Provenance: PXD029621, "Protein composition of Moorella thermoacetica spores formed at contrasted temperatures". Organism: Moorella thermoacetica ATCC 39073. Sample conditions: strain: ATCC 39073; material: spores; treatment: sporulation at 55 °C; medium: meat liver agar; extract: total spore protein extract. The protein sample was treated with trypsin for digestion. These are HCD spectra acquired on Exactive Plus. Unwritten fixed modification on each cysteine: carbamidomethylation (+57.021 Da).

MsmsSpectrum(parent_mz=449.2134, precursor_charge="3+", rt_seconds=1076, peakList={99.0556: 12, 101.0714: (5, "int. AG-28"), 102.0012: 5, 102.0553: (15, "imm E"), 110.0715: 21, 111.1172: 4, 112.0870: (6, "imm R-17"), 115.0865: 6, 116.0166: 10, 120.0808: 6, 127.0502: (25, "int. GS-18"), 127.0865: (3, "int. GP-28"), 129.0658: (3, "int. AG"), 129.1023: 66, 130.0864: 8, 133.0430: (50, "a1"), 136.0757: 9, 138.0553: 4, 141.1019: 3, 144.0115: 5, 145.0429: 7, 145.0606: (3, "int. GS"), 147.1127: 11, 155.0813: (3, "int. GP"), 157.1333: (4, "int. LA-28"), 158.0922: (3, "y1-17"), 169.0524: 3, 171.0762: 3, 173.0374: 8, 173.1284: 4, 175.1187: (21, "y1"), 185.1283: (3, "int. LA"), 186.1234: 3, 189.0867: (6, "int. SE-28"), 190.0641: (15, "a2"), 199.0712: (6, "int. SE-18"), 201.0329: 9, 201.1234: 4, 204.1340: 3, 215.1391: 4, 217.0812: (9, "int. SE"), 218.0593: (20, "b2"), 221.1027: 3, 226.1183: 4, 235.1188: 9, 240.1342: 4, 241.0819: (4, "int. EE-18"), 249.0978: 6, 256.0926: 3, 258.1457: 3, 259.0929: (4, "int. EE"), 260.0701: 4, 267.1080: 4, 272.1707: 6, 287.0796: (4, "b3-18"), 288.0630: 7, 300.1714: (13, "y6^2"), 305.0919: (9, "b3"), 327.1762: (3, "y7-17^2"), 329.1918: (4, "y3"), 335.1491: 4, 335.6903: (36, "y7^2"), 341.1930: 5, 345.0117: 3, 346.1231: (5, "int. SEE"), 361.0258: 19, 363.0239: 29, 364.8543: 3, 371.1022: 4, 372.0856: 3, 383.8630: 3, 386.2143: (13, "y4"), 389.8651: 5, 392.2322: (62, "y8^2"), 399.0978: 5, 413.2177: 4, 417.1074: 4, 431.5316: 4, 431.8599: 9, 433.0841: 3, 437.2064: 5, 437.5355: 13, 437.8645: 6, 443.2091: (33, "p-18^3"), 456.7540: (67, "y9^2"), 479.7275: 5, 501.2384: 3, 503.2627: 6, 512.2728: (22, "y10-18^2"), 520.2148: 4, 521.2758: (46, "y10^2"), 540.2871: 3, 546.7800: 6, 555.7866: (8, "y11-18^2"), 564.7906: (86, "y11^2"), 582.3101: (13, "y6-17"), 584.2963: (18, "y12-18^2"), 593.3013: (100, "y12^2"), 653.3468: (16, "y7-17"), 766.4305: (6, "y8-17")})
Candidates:
  CGSEELAGRGPGR [99%]
Modifications: only the fixed ones | Bonds covered: 10 of 12 | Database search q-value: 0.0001 | Observed mass: 1344.618 Da | Order not fixed by the main ion series: G8-R9, P11-G12